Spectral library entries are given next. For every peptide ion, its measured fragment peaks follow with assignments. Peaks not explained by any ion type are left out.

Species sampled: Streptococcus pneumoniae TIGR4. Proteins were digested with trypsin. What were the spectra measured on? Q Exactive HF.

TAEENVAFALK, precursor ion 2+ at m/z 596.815
86.097:32.96 "imm(L/I)"
102.056:9.43 "imm(E)"
129.102:40.48 "y1-H2O+"
130.086:13.79 "y1-NH3+"
145.097:100.00 "a2+"
147.114:27.51 "y1+"
155.082:20.76 "b2-H2O+"
260.196:12.81 "y2+"
331.234:11.00 "y3+"
478.298:16.20 "y4+"
549.348:20.68 "y5+"
891.502:9.10 "y8+"
Posterior probability: 99%

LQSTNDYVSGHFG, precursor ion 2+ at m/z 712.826
110.072:79.38 "imm(H)"
195.088:43.82 "int. GH"
225.125:98.18 "b2-NH3+"
242.148:95.49 "b2+"
282.118:66.71 "int. SGH"
329.182:26.52 "b3+"
360.167:66.45 "y3+"
417.182:30.51 "y4+"
429.186:26.65 "int. SGHF"
504.218:100.00 "y5+"
603.281:33.22 "y6+"
766.349:24.54 "y7+"
1183.497:36.41 "y11+"
Posterior probability: 99%